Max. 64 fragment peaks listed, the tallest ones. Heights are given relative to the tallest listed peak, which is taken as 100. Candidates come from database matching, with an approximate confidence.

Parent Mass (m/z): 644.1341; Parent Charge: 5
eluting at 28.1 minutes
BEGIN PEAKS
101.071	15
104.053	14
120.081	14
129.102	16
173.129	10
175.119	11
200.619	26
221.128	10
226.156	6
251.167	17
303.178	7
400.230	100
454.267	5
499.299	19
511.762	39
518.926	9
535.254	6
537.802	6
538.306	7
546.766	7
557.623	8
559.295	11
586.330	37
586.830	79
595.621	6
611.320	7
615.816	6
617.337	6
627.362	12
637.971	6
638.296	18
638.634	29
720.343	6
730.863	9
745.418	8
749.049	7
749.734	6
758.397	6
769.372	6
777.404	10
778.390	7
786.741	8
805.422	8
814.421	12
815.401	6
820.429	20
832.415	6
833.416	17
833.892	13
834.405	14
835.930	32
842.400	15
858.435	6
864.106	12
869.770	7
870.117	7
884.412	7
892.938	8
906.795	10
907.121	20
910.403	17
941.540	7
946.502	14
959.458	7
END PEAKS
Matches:
  IGCHTDSLHKLDEWKRVPEITMQVPAGR (90%)
Chemical formula: C140H226N42O41S2; Theoretical neutral mass: 3215.6332 Da; Explained intensity: 30%; Bonds covered: 9 of 27; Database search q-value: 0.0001; Taxon: Akkermansia muciniphila; Residues the ladder does not order: I1-K10, L11-E19, A26-G27
Peak identities:
m/z 175.119: y1
m/z 303.178: y3
m/z 400.230: y4
m/z 200.619: y4^2+
m/z 499.299: y5
m/z 627.362: y6
m/z 758.397: y7
m/z 546.766: b10^2+
m/z 749.049: b19^3+
m/z 786.741: b20^3+
m/z 820.429: b21^3+
m/z 864.106: b22^3+
m/z 906.795: b23^3+
m/z 101.071: Q immonium
m/z 104.053: M immonium

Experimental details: The biological material was derived from Akkermansia muciniphila ATCC BAA-835. Experimental condition: strain: MucT (ATCC BAA-835); material: cells; medium: basal medium; treatment: vehicle control; time: 21 h. Proteolysis was carried out with trypsin. The fragmentation method was HCD, and the measurements were made on Orbitrap Exploris 480.